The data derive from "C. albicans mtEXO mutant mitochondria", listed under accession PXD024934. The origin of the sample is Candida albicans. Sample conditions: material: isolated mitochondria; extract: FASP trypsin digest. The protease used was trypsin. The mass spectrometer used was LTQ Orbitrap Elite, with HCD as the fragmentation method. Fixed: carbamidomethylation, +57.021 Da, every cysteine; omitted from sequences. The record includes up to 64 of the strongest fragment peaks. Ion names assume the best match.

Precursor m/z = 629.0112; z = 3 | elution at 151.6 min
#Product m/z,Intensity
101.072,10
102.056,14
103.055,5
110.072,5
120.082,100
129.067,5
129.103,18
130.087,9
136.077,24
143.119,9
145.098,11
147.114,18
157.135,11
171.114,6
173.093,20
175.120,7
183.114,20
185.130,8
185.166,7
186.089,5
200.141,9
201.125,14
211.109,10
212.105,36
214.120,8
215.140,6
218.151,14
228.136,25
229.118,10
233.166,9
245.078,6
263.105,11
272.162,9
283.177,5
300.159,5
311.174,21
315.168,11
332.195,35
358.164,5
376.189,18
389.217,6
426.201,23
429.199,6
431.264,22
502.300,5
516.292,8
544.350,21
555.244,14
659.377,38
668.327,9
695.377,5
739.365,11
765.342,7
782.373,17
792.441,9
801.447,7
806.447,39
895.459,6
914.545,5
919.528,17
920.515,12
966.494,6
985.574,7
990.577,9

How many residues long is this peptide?
Residue count: 17.

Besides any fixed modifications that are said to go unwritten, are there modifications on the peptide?
No, there is none to report.

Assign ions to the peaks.
147.114	y1 +K
218.151	y2 +A
332.195	y3 +N
431.264	y4 +V
544.350	y5 +I
659.377	y6 +D
806.447	y7 +F
919.528	y8 +L
990.577	y9 +A
228.136	b2 +LN
782.373	b7
895.459	b8 +L
966.494	b9 +A
129.103	y1-H2O
130.087	y1-NH3
201.125	y2-NH3
315.168	y3-NH3
211.109	b2-NH3
765.342	b7-NH3
200.141	a2
157.135	int(LA-CO)
185.130	int(LA)
186.089	int(NA)
212.105	int(NP)
214.120	int(NV)
229.118	int(DI)
245.078	int(DE)
263.105	int(FD)
311.174	int(PNV)
358.164	int(DEL)
376.189	int(LFD)
426.201	int(PNVD)
429.199	int(DELA)
555.244	int(PNVDE)
668.327	int(PNVDEL)
102.056	immonium E
120.082	immonium F

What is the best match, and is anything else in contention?
LNPNVDELALFDIVNAK
Confidence: firm, 99%
Apparently also in the isolation window: TAVALDAILNQK, charge 2, m/z 628.87; its peaks: b2 173.093, b3 272.162, y3 389.217, y4 502.300, y7 801.447, y9 985.574